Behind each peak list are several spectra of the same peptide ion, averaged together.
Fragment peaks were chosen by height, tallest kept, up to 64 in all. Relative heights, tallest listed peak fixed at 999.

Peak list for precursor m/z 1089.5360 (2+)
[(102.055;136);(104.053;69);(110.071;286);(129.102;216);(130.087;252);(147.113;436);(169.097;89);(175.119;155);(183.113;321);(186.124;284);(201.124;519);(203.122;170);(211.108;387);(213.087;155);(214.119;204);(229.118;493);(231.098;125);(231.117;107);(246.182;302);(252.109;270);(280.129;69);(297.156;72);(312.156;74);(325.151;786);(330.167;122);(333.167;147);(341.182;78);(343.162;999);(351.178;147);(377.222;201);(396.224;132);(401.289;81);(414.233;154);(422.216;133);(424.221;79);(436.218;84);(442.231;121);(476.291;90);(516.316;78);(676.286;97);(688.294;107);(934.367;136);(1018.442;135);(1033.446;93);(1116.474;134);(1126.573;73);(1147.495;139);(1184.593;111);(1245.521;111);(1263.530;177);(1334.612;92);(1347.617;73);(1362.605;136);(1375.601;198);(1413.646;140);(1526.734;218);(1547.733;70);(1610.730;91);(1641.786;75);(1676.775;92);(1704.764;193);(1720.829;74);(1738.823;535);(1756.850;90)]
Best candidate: HNVAPIF(deam)IC(cam)PPNADDDLLR
Reliability: 0.90
Modifications: deamidation on F7 and carbamidomethylation on C9
Elemental formula: C96H148N26O30S
Calculated monoisotopic mass: 2177.0575 Da
Intensity explained: 17%
Species: Escherichia coli
Labelled peaks:
110.071	H immonium
175.119	y1
252.109	b2
333.167	b3-H2O
351.178	b3
401.289	y3
422.216	b4
516.316	y4
1547.733	b14
1641.786	y14-H2O
1738.823	y15-H2O
1756.850	y15

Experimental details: The sample derives from Escherichia coli. Fragmented using HCD.